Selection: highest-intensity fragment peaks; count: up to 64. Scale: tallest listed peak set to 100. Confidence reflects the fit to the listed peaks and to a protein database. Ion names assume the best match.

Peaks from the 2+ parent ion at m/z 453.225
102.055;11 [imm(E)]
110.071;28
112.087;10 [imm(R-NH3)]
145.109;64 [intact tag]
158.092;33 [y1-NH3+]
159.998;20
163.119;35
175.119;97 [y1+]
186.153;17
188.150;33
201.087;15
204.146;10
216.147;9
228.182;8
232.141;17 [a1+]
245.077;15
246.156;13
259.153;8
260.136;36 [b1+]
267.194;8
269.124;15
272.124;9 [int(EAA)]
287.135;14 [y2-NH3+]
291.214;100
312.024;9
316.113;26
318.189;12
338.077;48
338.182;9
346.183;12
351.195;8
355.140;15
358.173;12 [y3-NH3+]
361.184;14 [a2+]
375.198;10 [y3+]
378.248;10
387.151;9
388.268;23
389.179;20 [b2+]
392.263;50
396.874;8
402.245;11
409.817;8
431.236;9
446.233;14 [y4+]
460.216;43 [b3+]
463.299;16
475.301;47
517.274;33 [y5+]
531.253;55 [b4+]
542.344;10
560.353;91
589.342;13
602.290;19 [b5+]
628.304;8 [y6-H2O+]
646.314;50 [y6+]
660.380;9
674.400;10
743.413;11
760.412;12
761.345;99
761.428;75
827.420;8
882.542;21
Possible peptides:
#1 [iTRAQ4plex]-DEAAAER (confidence 99%)
Molecular formula: C33[13C]3H60N11[15N]O15; Calculated monoisotopic mass: 904.4372 Da; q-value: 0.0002; Protein's organism: Mus musculus; Measured neutral mass: 904.435 Da

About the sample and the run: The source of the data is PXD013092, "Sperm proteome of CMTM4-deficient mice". This sample is of Mus musculus origin. For digestion, trypsin was used. Note that the instrument was Q Exactive.